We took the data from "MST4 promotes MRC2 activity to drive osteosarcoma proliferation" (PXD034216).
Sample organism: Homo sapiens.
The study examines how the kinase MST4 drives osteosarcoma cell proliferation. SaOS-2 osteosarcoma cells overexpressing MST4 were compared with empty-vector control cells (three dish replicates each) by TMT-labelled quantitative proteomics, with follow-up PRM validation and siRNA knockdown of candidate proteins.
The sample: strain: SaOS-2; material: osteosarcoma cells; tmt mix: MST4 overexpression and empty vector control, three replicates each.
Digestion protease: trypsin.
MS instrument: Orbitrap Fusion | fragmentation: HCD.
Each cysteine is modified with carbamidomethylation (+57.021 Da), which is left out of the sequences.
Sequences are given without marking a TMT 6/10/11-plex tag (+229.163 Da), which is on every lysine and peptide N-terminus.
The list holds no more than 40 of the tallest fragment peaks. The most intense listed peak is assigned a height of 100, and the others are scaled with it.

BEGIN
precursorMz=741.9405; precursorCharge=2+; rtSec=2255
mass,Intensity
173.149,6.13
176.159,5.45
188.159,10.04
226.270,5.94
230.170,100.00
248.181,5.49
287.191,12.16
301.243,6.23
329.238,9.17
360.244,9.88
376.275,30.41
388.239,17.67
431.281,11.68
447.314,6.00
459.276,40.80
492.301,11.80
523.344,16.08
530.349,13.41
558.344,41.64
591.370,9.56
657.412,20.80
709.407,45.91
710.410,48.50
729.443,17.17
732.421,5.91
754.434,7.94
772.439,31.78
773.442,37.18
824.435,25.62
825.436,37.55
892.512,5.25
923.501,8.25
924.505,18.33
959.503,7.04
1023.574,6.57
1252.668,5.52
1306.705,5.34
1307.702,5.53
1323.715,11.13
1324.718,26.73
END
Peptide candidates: {"VYVYPQQK": "high"}
Calculated mass: 1481.8648 Da
Precursor error: +1.1 ppm
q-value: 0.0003
Protein: Exostosin-1 (EXT1, Q16394)
Location: 116-123
Taxon: Homo sapiens
Observed mass: 1481.866 Da
Peak identities:
* 230.170 = intact tag
* 376.275 = y1+
* 729.443 = y4+
* 492.301 = b2+
* 591.370 = b3+
* 329.238 = b1+
* 754.434 = b4+
* 301.243 = a1+
* 892.512 = y5+